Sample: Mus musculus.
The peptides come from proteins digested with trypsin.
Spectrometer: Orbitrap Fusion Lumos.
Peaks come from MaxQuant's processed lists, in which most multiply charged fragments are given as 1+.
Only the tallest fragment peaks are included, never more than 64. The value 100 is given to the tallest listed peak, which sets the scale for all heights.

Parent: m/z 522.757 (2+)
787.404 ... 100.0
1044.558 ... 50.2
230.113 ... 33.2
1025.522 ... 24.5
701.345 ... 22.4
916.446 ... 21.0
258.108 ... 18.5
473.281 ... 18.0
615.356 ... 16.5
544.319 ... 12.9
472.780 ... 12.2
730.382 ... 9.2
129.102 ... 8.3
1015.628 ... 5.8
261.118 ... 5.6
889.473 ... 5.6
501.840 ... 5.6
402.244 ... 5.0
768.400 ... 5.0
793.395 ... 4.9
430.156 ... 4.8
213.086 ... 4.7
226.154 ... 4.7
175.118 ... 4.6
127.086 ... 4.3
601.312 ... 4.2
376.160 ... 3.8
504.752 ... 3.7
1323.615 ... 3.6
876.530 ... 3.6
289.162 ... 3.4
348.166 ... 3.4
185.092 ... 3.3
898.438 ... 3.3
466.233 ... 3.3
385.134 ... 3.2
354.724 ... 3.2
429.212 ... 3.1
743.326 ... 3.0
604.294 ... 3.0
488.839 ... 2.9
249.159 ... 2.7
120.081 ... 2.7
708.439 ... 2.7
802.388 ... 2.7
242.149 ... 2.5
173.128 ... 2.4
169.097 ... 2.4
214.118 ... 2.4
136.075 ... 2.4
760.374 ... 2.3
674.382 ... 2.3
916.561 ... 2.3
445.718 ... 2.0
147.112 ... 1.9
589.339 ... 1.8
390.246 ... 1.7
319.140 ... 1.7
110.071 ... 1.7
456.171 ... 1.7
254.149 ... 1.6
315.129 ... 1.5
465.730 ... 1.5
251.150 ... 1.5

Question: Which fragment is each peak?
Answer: [(175.118, "y1"), (214.118, "internal-AAA"), (230.113, "a2"), (258.108, "b2"), (289.162, "y2"), (315.129, "b3"), (402.244, "y3"), (430.156, "b4"), (473.281, "y4"), (544.319, "y5"), (615.356, "y6"), (730.382, "y7"), (787.404, "y8"), (898.438, "y9-18"), (916.446, "y9")]

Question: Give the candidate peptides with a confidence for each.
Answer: (+57.02)-AEGDAAALNR (85%)

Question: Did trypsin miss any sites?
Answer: None.

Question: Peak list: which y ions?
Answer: y1, y2, y3, y4, y5, y6, y7, y8 and y9.